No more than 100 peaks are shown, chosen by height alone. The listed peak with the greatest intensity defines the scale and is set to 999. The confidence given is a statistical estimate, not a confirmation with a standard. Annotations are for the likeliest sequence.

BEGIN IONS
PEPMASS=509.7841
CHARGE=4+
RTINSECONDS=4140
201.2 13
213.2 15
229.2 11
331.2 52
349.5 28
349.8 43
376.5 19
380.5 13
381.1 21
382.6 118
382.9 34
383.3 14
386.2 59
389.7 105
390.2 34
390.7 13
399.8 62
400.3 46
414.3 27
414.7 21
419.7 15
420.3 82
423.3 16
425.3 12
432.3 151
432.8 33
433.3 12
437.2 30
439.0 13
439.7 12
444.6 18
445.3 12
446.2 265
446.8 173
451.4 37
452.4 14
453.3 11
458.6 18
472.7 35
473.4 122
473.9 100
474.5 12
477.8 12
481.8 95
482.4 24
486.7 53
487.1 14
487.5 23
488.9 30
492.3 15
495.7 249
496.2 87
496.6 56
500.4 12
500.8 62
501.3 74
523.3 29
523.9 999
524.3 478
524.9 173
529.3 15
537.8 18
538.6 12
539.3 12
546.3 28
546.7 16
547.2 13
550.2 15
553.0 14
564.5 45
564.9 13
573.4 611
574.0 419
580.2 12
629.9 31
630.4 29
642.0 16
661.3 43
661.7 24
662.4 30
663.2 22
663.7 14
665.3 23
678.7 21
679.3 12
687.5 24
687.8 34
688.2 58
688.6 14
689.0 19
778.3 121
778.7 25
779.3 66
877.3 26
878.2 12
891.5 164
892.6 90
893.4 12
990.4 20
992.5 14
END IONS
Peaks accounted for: 451.4 -> y1, 564.5 -> y2, 661.3 -> y3, 473.4 -> y5²⁺, 523.9 -> y6²⁺, 573.4 -> y7²⁺, 382.6 -> y7³⁺, 629.9 -> y8²⁺, 687.5 -> y9²⁺, 437.2 -> b4, 778.3 -> b7, 389.7 -> b7²⁺, 891.5 -> b8, 446.2 -> b8²⁺, 990.4 -> b9, 495.7 -> b9²⁺, 420.3 -> y8³⁺ or b4-NH3, 452.4 -> y1+i, 892.6 -> b8+i
Rank 1: IEHGPEDLVTFHPIK(+304.21) - 99%
Monoisotopic mass: 2035.1063 Da
Mass error: +0.5 ppm
Cleavages seen: 9 of 14
Protein: Streptogrisin-C (Serine protease C) (SGPC) (KY5_0717, A0A291Q2M1)
Residues: 236-250
Observed mass: 2035.107 Da

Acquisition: organism=Streptomyces formicae. Conditions of this sample: material: whole-cell biomass; medium: SFM agar; time: 5 days growth. Digestion enzyme: trypsin. Data were collected with CID fragmentation on Orbitrap Eclipse. Fragments were measured at unit resolution, so match them within 0.5 m/z.